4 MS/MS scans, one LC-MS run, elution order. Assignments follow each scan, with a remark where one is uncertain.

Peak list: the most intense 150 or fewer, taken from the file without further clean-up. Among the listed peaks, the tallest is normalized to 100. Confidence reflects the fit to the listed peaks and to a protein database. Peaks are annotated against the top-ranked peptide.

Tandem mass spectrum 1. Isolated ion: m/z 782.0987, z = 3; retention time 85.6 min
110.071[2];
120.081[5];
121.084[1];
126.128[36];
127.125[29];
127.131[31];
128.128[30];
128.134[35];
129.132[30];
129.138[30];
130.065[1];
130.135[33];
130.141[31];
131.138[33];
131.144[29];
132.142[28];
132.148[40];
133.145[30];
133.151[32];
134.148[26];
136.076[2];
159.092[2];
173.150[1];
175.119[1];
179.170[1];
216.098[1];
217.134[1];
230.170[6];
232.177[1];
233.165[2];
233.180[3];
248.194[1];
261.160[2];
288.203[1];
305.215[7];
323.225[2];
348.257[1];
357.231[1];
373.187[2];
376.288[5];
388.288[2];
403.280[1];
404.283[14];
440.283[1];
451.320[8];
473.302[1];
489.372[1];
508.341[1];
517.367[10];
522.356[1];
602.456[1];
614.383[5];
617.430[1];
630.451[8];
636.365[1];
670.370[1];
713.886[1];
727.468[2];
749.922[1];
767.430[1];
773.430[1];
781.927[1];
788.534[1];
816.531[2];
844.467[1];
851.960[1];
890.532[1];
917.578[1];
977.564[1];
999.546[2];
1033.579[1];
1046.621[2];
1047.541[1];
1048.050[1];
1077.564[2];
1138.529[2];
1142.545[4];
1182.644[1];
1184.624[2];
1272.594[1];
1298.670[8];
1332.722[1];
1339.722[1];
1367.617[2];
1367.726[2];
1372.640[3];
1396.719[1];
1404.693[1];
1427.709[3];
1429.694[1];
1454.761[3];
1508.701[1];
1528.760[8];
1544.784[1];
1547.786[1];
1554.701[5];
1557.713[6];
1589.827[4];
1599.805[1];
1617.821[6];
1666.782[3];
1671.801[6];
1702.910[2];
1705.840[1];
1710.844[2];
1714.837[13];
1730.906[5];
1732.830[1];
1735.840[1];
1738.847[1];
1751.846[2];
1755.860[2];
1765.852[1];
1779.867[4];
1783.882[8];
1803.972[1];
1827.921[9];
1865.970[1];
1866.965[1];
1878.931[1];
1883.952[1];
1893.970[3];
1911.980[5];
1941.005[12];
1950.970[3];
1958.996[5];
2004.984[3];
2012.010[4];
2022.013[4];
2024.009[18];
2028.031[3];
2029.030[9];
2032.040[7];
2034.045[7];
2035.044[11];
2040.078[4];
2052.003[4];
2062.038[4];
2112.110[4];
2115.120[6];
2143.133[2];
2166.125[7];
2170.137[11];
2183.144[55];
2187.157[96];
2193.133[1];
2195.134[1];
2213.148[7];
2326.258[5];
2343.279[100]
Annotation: none made
Interpretation: no reliable match

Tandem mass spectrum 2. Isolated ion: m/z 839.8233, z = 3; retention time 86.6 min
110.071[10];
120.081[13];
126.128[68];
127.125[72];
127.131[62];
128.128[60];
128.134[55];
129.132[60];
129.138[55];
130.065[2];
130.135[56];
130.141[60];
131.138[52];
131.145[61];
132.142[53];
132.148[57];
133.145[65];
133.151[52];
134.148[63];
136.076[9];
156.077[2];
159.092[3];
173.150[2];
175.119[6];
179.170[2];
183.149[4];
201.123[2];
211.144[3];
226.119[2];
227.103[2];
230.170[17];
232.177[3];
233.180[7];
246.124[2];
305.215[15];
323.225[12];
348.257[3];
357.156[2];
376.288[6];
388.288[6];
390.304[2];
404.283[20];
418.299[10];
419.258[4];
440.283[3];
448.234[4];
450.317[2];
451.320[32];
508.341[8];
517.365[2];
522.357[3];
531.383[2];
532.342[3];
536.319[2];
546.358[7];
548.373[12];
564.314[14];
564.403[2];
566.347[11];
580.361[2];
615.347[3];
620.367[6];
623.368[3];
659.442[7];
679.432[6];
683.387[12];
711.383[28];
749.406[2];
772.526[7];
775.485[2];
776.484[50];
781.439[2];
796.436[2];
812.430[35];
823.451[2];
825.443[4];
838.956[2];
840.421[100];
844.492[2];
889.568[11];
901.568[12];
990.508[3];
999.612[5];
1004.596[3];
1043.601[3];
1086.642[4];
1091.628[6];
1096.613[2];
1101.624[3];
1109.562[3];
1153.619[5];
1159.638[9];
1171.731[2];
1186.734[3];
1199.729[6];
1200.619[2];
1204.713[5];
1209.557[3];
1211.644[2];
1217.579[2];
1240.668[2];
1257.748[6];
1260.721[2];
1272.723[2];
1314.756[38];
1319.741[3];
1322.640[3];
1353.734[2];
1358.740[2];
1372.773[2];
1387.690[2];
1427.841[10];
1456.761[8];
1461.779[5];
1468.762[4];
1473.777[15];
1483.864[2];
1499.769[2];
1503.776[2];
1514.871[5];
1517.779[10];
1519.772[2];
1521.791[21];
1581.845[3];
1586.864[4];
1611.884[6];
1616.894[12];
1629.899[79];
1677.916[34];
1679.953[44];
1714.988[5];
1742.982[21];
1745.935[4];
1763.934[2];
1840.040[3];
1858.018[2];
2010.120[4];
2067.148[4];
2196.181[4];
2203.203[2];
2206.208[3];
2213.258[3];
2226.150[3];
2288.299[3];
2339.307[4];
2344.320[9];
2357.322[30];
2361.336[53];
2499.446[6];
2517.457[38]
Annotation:
mz,ion
451.320,y1+ +K[TMTpro]
508.341,y2+ +G
623.368,y3+ +D
825.443,y4+ +W[Oxidation]
1257.748,y5+ +K[TMTpro]
1372.773,y6+ +D
1616.894,y8+ +PF
1745.935,y9+ +E
418.299,b1+ +[TMTpro]-L
546.358,b2+ +Q
659.442,b3+ +L
772.526,b4+ +L
901.568,b5+ +E
1260.721,b8+ +PFD
2010.120,b11+ +K[TMTpro]W[Oxidation]D
2067.148,b12+ +G
620.367,y5-H2O++
390.304,a1+
2517.457,prec+
120.081,immonium F
159.092,immonium W
305.215,tag ion
126.128,reporter
127.125,reporter
127.131,reporter
128.128,reporter
128.134,reporter
129.132,reporter
129.138,reporter
130.135,reporter
130.141,reporter
131.138,reporter
131.145,reporter
132.142,reporter
132.148,reporter
133.145,reporter
133.151,reporter
134.148,reporter
Interpretation: [TMTpro]-LQLLEPFDK[TMTpro]W[Oxidation]DGK[TMTpro] - 40% / something else - 60%

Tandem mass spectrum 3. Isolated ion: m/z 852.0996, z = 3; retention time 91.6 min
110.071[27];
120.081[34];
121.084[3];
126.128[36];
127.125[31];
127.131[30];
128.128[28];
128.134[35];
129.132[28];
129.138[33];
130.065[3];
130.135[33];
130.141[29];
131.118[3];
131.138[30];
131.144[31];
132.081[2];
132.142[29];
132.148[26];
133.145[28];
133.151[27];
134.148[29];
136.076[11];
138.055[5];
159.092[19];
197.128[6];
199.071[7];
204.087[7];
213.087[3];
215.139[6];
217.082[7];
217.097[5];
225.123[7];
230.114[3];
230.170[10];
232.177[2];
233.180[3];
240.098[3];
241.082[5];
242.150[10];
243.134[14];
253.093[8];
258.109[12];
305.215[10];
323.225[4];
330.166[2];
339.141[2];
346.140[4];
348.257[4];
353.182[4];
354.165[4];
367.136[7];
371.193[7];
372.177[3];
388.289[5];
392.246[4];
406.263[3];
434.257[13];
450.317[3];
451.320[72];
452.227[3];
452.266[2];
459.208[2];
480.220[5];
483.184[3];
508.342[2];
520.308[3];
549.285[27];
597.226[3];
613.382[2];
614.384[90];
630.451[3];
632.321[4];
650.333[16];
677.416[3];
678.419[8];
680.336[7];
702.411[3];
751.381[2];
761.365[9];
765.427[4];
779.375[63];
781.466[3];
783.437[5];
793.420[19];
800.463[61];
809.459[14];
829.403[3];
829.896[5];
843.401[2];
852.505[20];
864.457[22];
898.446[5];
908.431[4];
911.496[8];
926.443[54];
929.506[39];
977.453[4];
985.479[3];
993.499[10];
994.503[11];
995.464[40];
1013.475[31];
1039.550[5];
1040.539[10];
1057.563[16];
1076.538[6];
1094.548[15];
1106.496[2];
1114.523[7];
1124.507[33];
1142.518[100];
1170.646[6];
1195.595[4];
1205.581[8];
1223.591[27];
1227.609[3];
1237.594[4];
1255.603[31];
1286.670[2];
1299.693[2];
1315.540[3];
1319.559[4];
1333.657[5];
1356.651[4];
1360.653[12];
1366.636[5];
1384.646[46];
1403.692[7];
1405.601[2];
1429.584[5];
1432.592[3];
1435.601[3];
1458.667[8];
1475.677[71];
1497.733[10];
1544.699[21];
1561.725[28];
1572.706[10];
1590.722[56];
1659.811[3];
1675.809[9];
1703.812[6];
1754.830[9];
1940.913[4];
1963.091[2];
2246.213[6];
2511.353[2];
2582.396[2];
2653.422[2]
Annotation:
mz,ion
451.320,y1+ +K[TMTpro]
614.384,y2+ +Y
800.463,y3+ +W
929.506,y4+ +E
1057.563,y5+ +Q
1170.646,y6+ +L
1299.693,y7+ +E
434.257,b1+ +[TMTpro]-E
549.285,b2+ +N[Deamidated]
650.333,b3+ +T
779.375,b4+ +E
926.443,b5+ +F
1013.475,b6+ +S
1142.518,b7+ +E
1255.603,b8+ +L
1384.646,b9+ +E
1497.733,b10+ +L
1754.830,b12+ +QE
1940.913,b13+ +W
783.437,y3-NH3+
911.496,y4-H2O+
1039.550,y5-H2O+
1040.539,y5-NH3+
994.503,y13-H2O++
632.321,b3-H2O+
761.365,b4-H2O+
908.431,b5-H2O+
995.464,b6-H2O+
1124.507,b7-H2O+
1237.594,b8-H2O+
1366.636,b9-H2O+
406.263,a1+
751.381,a4+
898.446,a5+
985.479,a6+
1114.523,a7+
1227.609,a8+
1356.651,a9+
199.071,int. N[Deamidated]T-H2O
215.139,int. EL-CO
217.082,int. N[Deamidated]T
225.123,int. EL-H2O
230.114,int. QE-CO
240.098,int. QE-H2O
242.150,int. LQ
243.134,int. EL
258.109,int. QE
330.166,int. SEL
353.182,int. ELQ-H2O
354.165,int. ELE-H2O
371.193,int. ELQ
372.177,int. ELE
459.208,int. SELE
120.081,immonium F
136.076,immonium Y
159.092,immonium W
305.215,tag ion
126.128,reporter
127.125,reporter
127.131,reporter
128.128,reporter
128.134,reporter
129.132,reporter
129.138,reporter
130.135,reporter
130.141,reporter
131.138,reporter
131.144,reporter
132.142,reporter
132.148,reporter
133.145,reporter
133.151,reporter
134.148,reporter
121.084,immonium F isotope
Interpretation: [TMTpro]-EN[Deamidated]TEFSELELQEWYK[TMTpro] - 99%
Mods: a TMTpro tag on the N-terminus, deamidation on N2 and a TMTpro tag on K15
Chemical formula: C104[13C]14H174N20[15N]4O38
Monoisotopic mass: 2553.2772 Da
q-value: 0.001

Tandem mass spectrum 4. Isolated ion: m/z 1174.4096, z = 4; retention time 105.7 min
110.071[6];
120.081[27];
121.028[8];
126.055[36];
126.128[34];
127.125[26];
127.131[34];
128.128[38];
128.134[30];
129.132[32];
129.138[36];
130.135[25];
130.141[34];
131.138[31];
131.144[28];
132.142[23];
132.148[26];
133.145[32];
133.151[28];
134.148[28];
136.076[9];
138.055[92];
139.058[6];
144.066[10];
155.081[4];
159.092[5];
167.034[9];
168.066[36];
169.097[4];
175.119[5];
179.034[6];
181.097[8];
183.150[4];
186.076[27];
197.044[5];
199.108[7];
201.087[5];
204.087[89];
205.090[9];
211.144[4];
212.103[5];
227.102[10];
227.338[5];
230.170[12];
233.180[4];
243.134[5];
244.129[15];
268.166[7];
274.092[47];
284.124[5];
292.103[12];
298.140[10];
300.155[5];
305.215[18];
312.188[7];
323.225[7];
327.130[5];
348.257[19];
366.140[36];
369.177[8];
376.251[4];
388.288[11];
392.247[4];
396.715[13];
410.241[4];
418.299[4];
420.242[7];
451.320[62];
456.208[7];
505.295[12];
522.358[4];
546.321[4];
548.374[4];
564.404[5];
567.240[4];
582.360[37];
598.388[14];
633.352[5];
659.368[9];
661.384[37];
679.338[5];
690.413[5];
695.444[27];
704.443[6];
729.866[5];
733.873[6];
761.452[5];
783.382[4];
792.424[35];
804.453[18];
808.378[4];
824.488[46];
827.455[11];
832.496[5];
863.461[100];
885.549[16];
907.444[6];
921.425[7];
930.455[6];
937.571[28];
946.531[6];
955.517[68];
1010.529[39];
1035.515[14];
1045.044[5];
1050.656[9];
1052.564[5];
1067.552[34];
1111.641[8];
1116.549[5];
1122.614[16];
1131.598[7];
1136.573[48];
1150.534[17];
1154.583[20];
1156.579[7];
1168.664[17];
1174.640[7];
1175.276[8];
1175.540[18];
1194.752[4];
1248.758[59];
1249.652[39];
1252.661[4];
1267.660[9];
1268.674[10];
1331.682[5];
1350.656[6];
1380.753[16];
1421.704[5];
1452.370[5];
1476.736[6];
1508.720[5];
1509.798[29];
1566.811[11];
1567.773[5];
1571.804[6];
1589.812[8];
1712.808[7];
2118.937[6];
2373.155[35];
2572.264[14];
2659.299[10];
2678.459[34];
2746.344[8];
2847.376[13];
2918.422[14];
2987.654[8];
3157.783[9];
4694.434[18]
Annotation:
mz,ion
451.320,y1+ +K[TMTpro]
582.360,y2+ +M
695.444,y3+ +L
824.488,y4+ +E
937.571,y5+ +I
1050.656,y6+ +L
1248.758,y8+ +PT
420.242,b1+ +[TMTpro]-D
661.384,b4+ +AAV
792.424,b5+ +M
863.461,b6+ +A
1010.529,b7+ +F
1067.552,b8+ +G
1154.583,b9+ +S
1267.660,b10+ +I
1380.753,b11+ +L
1509.798,b12+ +E
1566.811,b13+ +G
1136.573,b9-H2O+
1249.652,b10-H2O+
392.247,a1+
284.124,int. EGP
300.155,int. LEG
679.338,int. PEPNQL
885.549,int. PNQLK[TMTpro]
120.081,immonium F
305.215,tag ion
126.128,reporter
127.125,reporter
127.131,reporter
128.128,reporter
128.134,reporter
129.132,reporter
129.138,reporter
130.135,reporter
130.141,reporter
131.138,reporter
131.144,reporter
132.142,reporter
132.148,reporter
133.145,reporter
133.151,reporter
134.148,reporter
1268.674,b10+ isotope
Interpretation: [TMTpro]-DAAVMAFGSILEGPEPNQLK[TMTpro]PLVIQAM[Oxidation]PTLIELMK[TMTpro] via the M+1 peak - 45% / [TMTpro]-DAAVMAFGSILEGPEPN[Deamidated]QLK[TMTpro]PLVIQAM[Oxidation]PTLIELMK[TMTpro] - 30% / [TMTpro]-DAAVMAFGSILEGPEPNQ[Deamidated]LK[TMTpro]PLVIQAM[Oxidation]PTLIELMK[TMTpro] - 5% / something else - 20%
The 1 Da shift has two readings: isotope or deamidation.

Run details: Taxonomy: Rattus norvegicus. Sample details: material: hippocampus; time: young adult (8 weeks old at start); tmt mix: ethanol gavage and water gavage rats; fraction: 14. The enzyme used for digestion was trypsin. For these measurements the instrument was Q Exactive HF.